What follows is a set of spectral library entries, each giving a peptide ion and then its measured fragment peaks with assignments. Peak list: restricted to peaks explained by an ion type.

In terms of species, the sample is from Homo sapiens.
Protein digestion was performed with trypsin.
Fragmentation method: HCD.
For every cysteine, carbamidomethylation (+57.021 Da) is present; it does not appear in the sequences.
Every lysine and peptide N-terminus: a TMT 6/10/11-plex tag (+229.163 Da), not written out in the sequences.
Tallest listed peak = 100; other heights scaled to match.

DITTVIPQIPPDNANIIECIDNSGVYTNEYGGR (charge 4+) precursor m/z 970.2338
133.0434 4 immonium C(cam)
136.0757 15 immonium Y
158.0927 4 y1-NH3+
175.1189 10 y1+
198.1244 9 internal PQ-CO
226.1189 63 internal PQ
230.1703 12 intact tag
289.1623 8 y3+
310.1407 4 internal PPD
339.2033 14 internal IPQ
345.1982 8 b1+
424.1848 5 internal PPDN
435.2009 5 y4-NH3+
452.2260 15 y4+
458.2820 9 b2+
495.2198 9 internal PPDNA
559.3312 11 b3+
564.2399 5 y5-NH3+
581.2679 8 y5+
609.2630 20 internal PPDNAN
642.3670 17 b4-H2O+
660.3782 40 b4+
695.3134 8 y6+
731.4524 13 a5+
741.4343 23 b5-H2O+
759.4464 87 b5+
796.3574 17 y7+
872.5296 100 b6+
959.4226 38 y8+
1058.4950 7 y9+
1097.6423 13 b8+
1115.5107 24 y10+
1202.5480 10 y11+
1210.7195 5 b9+
1299.5583 6 y12-NH3+
1316.5895 21 y12+
1334.6031 16 y24++
1414.5857 5 y13-NH3+
1431.6272 14 y13+
1704.7303 6 y15+
1833.7666 8 y16+
1946.8615 5 y17+
Reliability: 99%

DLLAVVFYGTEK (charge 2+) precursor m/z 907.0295
230.1706 61 intact tag
345.1969 100 b1+
376.2752 26 y1+
430.2852 22 a2+
458.2799 38 b2+
571.3653 66 b3+
642.4029 58 b4+
741.4717 27 b5+
Reliability: 99%

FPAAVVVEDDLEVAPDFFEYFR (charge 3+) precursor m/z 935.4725
120.0807 45 immonium F
136.0759 42 immonium Y
175.1189 28 y1+
201.1234 22 internal VE-CO
213.0866 19 internal PD
229.1182 22 internal VE
230.1696 45 intact tag
243.1339 15 internal LE
360.1547 13 internal PDF
377.2386 21 b1+
459.1719 21 internal VEDD
485.2511 10 y3+
545.3281 16 b3+
616.3668 59 b4+
715.4350 100 b5+
814.5032 86 b6+
908.4301 42 y6+
913.5721 38 b7+
1120.5044 51 y8+
1191.5450 39 y9+
1272.6639 19 b10+
1290.6147 25 y10+
1419.6558 15 y11+
Reliability: 99%

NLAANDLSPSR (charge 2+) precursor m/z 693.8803
157.0973 17 internal SP-CO
158.0926 14 y1-NH3+
175.1190 37 y1+
185.0924 21 internal SP
230.1704 100 intact tag
245.1248 21 y2-NH3+
301.1157 11 internal AND
316.2181 18 a1+
342.1765 44 y3-NH3+
344.2126 60 b1+
359.2042 21 y3+
429.3018 18 a2+
446.2350 12 y4+
457.2980 30 b2+
528.3346 34 b3+
541.3069 10 y5-H2O+
559.3221 38 y5+
599.3718 15 b4+
828.4412 38 b6+
Reliability: 99%

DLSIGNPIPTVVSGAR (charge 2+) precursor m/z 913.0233
112.0871 19 immonium R-NH3
158.0926 22 y1-NH3+
175.1189 40 y1+
181.0975 27 internal PT-H2O
199.1077 23 internal PT
230.1701 55 intact tag
280.1654 32 internal PTV-H2O
298.1757 54 internal PTV
345.1964 100 b1+
430.2860 28 a2+
458.2812 31 b2+
517.3153 28 a3+
545.3137 55 b3+
630.4061 13 a4+
658.3965 17 b4+
715.4154 15 b5+
786.4468 22 y8+
829.4584 43 b6+
996.5842 26 y10+
Reliability: 99%